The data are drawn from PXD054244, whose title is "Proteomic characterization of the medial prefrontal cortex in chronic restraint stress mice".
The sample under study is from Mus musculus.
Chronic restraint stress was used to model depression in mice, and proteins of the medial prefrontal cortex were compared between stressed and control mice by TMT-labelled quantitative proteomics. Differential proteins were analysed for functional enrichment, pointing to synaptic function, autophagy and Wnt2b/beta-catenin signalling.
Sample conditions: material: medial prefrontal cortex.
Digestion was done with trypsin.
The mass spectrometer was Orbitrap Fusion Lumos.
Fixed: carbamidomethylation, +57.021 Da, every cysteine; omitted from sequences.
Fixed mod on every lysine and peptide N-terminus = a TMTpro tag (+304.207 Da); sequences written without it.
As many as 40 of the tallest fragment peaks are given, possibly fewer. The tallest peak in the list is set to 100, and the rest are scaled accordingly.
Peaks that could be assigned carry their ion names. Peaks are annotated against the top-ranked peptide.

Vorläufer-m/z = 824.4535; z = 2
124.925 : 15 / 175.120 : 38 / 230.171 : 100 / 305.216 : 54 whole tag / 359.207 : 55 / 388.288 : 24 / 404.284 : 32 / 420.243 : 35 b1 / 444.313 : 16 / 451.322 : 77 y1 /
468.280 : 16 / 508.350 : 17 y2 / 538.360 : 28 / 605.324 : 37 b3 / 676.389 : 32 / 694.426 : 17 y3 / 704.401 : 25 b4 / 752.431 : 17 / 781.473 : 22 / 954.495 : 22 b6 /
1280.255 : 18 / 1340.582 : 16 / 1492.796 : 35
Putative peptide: DGQVYSWGK
Match confidence: 0.99
Modifications: only the fixed ones
Chemical formula: C63[13C]14H116N14[15N]4O21
Theoretical neutral mass: 1646.8914 Da
Matched intensity: 38%
Cleavages seen: 6 of 8
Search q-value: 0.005
Residues whose order the peaks leave open: G2-Q3, Y5-S6